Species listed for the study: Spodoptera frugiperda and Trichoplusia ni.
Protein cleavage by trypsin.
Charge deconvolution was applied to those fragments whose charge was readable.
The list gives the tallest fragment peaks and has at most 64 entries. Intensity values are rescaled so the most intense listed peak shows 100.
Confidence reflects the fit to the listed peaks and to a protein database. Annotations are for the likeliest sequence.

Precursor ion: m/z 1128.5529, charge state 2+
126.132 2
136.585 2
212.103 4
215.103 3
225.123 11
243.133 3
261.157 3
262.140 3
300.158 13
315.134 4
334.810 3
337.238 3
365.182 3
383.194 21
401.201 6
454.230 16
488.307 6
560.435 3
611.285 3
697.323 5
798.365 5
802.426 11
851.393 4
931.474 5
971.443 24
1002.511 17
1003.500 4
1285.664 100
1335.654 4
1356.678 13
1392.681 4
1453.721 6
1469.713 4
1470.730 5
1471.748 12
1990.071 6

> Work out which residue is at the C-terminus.
K (lysine).

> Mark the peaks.
262.140 -> y2 +DK | 488.307 -> y4 +LL | 802.426 -> y7 +ANE | 931.474 -> y8 +E | 1002.511 -> y9 +A | 1285.664 -> y12 +PSV | 1356.678 -> y13 +A | 1470.730 -> y14 +N | 243.133 -> b2 +[Acetyl]-SL | 300.158 -> b3 +G | 401.201 -> b4 +T | 971.443 -> b10 | 1453.721 -> y14-17 | 225.123 -> b2-18 | 383.194 -> b4-18 | 454.230 -> b5-18 | 697.323 -> b7-18

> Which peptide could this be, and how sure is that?
[Acetyl]-SLGTAQDANAPSVAEANELLDK - 99%

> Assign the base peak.
Peak m/z 1285.664 -> y12: the last 12 residues (PSVAEANELLDK), charge 1+.

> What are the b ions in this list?
b2, b3, b4 and b10.

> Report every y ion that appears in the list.
y2, y4, y7, y8, y9, y12, y13 and y14.

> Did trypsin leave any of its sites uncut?
It has none.